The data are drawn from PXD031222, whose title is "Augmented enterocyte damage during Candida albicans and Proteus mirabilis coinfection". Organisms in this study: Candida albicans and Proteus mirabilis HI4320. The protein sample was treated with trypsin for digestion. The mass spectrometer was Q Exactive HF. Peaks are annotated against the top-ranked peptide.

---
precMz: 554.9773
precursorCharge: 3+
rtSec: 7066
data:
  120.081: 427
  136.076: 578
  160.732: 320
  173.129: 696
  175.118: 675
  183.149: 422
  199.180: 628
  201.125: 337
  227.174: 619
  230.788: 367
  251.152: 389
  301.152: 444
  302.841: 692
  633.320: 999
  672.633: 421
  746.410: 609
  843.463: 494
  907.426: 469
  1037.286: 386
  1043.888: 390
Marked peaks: {"175.118": "y1 +R", "633.320": "y5", "746.410": "y6 +L", "843.463": "y7 +P", "301.152": "b3 +NSV"}
Proposed sequence: NSVLHVGIPLDETLR
Probability: 90%
Precursor error: +0.0 ppm
Explained intensity: 31%
Bonds covered: 5 of 14
Source protein: N-acetylglucosamine-6-phosphate deacetylase (nagA, B4ESI9)
Species: Proteus mirabilis